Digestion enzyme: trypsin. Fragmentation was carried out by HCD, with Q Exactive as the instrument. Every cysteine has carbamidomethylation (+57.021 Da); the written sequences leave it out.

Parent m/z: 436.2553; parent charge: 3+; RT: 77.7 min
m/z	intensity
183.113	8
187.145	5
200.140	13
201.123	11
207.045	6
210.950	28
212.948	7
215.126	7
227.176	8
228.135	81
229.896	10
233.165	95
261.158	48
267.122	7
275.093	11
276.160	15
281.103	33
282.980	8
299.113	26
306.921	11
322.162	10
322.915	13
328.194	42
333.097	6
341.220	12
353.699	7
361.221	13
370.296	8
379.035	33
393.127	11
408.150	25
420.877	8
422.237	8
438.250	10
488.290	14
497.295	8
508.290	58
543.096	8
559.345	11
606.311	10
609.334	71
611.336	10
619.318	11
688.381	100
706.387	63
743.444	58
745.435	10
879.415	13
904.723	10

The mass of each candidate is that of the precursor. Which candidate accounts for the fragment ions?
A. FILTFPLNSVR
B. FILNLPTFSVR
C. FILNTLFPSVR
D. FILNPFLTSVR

B
How many b and y ions does each candidate match? 2 for A, 7 for B, 3 for C and 3 for D.

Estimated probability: 99%
Ion assignments: 688.381 = y6-18, 233.165 = a2, 228.135 = internal LN, 609.334 = y5, 706.387 = y6, 508.290 = y4, 261.158 = b2, 488.290 = b4, 200.140 = internal LN-28, 361.221 = y3, 341.220 = internal ILN, 227.176 = internal IL, 353.699 = y6^2